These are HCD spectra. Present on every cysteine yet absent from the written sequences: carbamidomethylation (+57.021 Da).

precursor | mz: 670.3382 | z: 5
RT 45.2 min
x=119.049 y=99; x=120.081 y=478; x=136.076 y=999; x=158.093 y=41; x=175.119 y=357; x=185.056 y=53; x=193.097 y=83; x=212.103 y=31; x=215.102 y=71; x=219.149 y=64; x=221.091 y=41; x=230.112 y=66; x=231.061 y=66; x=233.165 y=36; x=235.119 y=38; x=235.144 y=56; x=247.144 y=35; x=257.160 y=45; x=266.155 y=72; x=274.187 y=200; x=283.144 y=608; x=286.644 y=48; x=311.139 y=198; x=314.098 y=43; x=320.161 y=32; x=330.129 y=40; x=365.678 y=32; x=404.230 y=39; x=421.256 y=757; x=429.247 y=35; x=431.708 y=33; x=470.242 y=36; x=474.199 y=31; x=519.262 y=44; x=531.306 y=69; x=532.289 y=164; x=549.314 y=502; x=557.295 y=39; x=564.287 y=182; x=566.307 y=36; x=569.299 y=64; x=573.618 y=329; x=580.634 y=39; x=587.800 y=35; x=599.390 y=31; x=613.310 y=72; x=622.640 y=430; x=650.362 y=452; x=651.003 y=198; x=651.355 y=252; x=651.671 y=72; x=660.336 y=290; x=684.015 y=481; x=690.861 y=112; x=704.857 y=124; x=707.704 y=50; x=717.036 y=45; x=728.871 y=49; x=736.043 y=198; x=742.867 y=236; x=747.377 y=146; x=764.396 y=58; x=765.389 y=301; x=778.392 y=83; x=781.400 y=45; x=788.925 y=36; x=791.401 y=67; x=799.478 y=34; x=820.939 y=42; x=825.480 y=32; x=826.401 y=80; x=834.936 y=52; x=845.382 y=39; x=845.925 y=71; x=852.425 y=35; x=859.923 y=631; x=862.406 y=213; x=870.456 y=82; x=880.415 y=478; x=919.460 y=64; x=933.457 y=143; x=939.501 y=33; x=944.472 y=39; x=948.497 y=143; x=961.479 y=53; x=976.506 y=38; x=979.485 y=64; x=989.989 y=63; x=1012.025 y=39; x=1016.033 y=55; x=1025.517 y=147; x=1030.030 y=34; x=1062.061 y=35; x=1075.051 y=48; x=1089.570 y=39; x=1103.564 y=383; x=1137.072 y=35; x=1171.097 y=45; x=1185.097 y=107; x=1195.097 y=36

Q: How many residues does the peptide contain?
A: It contains 29 residues.

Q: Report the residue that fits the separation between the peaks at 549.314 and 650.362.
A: It works out to 101.048, which fits threonine (T) (residue mass 101.048).

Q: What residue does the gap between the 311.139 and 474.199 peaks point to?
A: The spacing of 163.060 matches tyrosine (Y), whose residue mass is 163.063.

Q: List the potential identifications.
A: YFYTAVSRPGRGEPHFIAVGYVDDTQFVR
Reliability: high

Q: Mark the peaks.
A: immonium F (120.081) | immonium Y (136.076) | y1-NH3 (158.093) | y1 (175.119) | int. GY-CO (193.097) | int. TQ-H2O (212.103) | int. VD (215.102) | int. FV-CO (219.149) | int. GY (221.091) | int. TQ (230.112) | int. DD (231.061) | int. PH (235.119) | int. FV (247.144) | y2-NH3 (257.160) | y2 (274.187) | a2 (283.144) | b2 (311.139) | int. VGY (320.161) | int. VDD (330.129) | y3-NH3 (404.230) | y3 (421.256) | y7-H2O^2 (431.708) | b3 (474.199) | y4-H2O (531.306) | y4-NH3 (532.289) | y4 (549.314) | int. PHFIA (566.307) | b15^3 (573.618) | b16^3 (622.640) | y5 (650.362) | b17^3 (660.336) | b18^3 (684.015) | b19^3 (717.036) | b20^3 (736.043) | b13^2 (742.867) | y6-H2O (747.377) | y6 (765.389) | b14^2 (791.401) | b15^2 (859.923) | y7-H2O (862.406) | y7 (880.415) | b16^2 (933.457) | y8-H2O (961.479) | y8 (979.485) | b18^2 (1025.517) | b19^2 (1075.051) | b20^2 (1103.564) | b21^2 (1185.097)

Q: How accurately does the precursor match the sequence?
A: Calculation gives m/z 670.3377, hence an error of +0.7 ppm.